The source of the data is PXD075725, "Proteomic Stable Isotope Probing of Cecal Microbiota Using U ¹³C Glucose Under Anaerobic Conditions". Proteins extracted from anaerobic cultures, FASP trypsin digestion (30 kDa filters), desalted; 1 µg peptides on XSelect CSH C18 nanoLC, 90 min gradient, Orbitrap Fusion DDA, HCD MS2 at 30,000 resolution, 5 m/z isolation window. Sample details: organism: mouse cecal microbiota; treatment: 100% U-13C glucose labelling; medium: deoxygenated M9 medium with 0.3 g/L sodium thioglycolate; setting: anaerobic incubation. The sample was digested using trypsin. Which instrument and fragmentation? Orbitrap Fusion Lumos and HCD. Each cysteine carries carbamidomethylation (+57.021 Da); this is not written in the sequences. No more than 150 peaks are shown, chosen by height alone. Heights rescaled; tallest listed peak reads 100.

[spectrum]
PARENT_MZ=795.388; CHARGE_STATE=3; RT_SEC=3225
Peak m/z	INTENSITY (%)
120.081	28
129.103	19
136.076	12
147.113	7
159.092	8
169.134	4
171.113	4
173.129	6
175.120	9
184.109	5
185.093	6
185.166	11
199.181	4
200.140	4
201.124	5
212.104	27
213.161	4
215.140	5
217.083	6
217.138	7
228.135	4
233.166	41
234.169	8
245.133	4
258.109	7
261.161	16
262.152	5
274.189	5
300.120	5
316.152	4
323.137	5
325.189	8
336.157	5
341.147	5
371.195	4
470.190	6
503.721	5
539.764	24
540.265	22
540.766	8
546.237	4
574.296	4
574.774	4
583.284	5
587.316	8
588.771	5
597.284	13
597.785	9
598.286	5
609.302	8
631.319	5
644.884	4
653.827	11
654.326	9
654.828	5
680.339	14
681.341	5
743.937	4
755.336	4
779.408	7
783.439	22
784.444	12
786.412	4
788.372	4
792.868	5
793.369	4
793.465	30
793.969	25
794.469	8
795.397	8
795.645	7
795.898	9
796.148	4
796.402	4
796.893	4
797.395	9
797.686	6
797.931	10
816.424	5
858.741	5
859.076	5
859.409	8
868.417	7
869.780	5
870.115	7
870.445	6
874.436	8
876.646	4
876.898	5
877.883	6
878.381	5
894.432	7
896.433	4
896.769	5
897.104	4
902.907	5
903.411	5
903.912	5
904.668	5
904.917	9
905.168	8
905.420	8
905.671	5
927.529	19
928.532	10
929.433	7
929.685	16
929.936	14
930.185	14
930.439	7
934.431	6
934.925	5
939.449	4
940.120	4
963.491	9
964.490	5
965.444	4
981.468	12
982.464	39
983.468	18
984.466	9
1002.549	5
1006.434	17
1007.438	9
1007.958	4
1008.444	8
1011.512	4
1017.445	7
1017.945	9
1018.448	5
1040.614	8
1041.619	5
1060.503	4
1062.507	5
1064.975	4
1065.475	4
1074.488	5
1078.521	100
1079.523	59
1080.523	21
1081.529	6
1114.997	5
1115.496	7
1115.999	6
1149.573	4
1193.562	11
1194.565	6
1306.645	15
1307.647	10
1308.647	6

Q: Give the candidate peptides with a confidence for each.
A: IMVCHNLNPNIPSDVAFAESR
Est. probability: 99%

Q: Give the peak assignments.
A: 120.081 imm. F; 175.120 y(1); 217.138 a(2); 245.133 b(2); 262.152 y(2); 300.120 int PSD; 325.189 int LNP; 539.764 y(10)++; 540.265 y(10)++ isotope; 540.766 y(10)++ 2nd isotope; 588.771 b(10)-NH3++; 597.284 b(10)++; 597.785 b(10)++ isotope; 598.286 b(10)++ 2nd isotope; 609.302 y(5); 653.827 b(11)++; 654.326 b(11)++ isotope; 654.828 b(11)++ 2nd isotope; 680.339 y(6); 681.341 y(6) isotope; 755.336 b(6); 779.408 y(7); 795.397 p+++; 868.417 b(7); 894.432 y(8); 965.444 b(8)-NH3; 981.468 y(9); 982.464 b(8); 983.468 b(8) isotope; 984.466 b(8) 2nd isotope; 1060.503 y(10)-H2O; 1078.521 y(10); 1079.523 y(10) isotope; 1080.523 y(10) 2nd isotope; 1081.529 y(10) 3rd isotope; 1193.562 b(10); 1194.565 b(10) isotope; 1306.645 b(11); 1307.647 b(11) isotope; 1308.647 b(11) 2nd isotope

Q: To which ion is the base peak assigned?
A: The signal at m/z 1078.521 corresponds to y(10), namely the last 10 residues (PSDVAFAESR), charge 1+.